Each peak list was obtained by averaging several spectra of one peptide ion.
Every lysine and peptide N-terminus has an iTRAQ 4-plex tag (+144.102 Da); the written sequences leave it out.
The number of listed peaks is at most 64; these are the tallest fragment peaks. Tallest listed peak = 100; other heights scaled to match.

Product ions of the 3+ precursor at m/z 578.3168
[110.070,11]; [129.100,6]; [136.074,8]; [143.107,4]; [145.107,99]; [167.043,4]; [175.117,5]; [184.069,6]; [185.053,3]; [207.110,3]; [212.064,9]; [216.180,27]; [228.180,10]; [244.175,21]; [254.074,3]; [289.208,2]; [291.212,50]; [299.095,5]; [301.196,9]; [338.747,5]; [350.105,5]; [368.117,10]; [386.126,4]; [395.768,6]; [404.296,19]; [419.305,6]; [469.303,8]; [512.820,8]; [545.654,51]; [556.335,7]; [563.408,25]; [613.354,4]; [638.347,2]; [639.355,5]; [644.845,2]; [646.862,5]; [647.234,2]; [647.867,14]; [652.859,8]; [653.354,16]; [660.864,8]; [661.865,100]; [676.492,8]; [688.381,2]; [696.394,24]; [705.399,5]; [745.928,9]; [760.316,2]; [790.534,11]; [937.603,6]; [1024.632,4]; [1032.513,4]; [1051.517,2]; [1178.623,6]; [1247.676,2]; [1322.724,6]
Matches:
- VPS[Phospho]NSSFNIKK (fairly confident, 90%)
- VPSNS[Phospho]SFNIKK (doubtful, 5%)
These differ only in where the modification sits.
Chemical formula: C66[13C]9H126N18[15N]3O23P
Monoisotopic mass: 1731.9286 Da
Share of listed intensity explained: 54%
Backbone bonds with an ion: 9 of 10
Residues the ladder does not order: P2-S3
Peak annotations for the leading candidate: {"whole tag": 145.11, "a1": 216.18, "b1": 244.18, "y1": 291.21, "y3++": 338.75, "y4++": 395.77, "y5++": 469.30, "y6++": 512.82, "prec-H3PO4+++": 545.65, "y7++": 556.34, "y2": 563.41, "y8++": 613.35, "y9-H3PO4++": 647.87, "y3": 676.49, "y10-H3PO4++": 696.39, "y4": 790.53, "y5": 937.60, "y6": 1024.63}

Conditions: The sample was taken from Plasmodium falciparum. The spectra were recorded with HCD fragmentation.